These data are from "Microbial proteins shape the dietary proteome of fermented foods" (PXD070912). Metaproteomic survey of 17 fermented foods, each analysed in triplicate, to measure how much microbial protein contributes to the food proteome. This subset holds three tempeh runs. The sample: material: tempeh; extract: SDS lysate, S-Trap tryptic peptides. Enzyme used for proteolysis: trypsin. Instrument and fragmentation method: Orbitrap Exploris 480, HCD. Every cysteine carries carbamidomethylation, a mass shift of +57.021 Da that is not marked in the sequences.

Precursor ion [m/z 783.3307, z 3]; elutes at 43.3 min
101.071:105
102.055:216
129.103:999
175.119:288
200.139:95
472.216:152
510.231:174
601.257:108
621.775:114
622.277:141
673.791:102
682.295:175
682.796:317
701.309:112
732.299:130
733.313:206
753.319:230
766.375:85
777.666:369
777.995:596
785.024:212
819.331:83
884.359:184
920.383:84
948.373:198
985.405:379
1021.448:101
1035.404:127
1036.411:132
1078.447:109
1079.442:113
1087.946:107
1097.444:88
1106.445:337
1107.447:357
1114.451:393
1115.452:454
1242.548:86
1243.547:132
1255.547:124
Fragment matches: 175.119 [y1 +R]; 510.231 [y4 +GYD]; 753.319 [y6 +NE]; 884.359 [y7 +M]; 985.405 [y8 +T]; 1114.451 [y9 +E]; 1242.548 [y10 +K]; 621.775 [y10^2]; 472.216 [b4]; 601.257 [b5 +E]; 732.299 [b6 +M]; 819.331 [b7 +S]; 948.373 [b8 +E]; 1035.404 [b9 +S]; 1106.445 [b10 +A]; 682.295 [b12^2 +KE]; 920.383 [a8]; 1078.447 [a10]; 200.139 [AK internal]; 102.055 [imm E]; 622.277 [y10^2 iso1]; 1036.411 [b9 iso1]; 1079.442 [a10 iso1]; 1107.447 [b10 iso1]; 1115.452 [y9 iso1]
Shortlist:
1. READEMSESAKETMNEGYDR (confidence 99%)
Precursor error: +0.4 ppm
Share of listed intensity explained: 57%
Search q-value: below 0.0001
Residues whose order the peaks leave open: R1-D4, N15-E16, G17-D19